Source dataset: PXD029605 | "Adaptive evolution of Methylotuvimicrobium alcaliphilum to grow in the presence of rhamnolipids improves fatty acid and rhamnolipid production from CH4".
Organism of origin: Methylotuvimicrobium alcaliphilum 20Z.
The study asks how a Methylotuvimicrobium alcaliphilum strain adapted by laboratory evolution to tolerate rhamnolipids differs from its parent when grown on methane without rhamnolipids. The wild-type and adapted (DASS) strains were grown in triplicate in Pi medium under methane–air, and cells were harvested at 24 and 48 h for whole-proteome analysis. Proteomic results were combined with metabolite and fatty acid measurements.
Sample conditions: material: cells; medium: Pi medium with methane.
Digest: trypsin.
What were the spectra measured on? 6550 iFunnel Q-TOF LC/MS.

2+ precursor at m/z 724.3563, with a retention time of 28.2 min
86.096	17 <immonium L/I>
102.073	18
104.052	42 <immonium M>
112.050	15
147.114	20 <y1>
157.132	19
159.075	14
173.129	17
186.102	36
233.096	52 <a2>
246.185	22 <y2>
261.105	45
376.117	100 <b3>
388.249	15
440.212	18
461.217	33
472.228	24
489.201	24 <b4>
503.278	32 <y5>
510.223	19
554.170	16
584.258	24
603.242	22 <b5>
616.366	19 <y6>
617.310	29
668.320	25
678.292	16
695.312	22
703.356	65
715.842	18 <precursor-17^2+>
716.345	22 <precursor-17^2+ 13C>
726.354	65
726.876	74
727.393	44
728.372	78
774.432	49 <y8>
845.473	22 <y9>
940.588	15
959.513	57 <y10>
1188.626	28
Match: MEDLNAASLDAAVK
Match confidence: 99%
Monoisotopic mass: 1446.7024 Da | Precursor mass error: -3.0 ppm | Matched intensity: 40% | Cleavages seen: 8 of 13 | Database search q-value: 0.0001 | Protein match: Large ribosomal subunit protein uL11 (rplK, G4STN2) | Location: 114-127 | Residues the ladder does not order: M1-D3, A7-S8, D10-A12